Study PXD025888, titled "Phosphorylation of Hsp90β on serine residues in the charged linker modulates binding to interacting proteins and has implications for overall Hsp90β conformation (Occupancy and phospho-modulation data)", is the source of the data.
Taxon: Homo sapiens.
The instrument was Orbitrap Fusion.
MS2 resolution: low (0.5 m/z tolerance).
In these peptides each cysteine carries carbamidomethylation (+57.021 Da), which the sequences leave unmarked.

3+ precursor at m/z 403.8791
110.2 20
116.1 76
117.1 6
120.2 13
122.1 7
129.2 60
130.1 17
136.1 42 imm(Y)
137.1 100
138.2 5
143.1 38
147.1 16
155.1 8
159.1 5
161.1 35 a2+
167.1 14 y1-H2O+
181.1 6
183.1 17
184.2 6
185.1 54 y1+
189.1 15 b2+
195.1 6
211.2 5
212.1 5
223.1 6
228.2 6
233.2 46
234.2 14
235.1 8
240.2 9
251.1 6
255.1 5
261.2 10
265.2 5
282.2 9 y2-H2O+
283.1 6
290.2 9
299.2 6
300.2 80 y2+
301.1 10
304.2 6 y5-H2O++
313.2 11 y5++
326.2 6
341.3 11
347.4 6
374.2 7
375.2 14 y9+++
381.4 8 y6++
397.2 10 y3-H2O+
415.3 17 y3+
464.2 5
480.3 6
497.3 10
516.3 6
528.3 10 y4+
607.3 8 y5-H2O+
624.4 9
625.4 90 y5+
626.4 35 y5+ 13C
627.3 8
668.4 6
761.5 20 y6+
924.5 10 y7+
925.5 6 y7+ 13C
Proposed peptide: STPYK(+8.01)PIDDR(+10.01)
Chance of being right: 99%
PTMs: a heavy SILAC label on K5 and a heavy SILAC label on R10 | Chemical formula: C40[13C]12H82N8[15N]6O18 | Calculated monoisotopic mass: 1208.6156 Da | Protein's organism: Homo sapiens | Precursor neutral mass: 1208.615 Da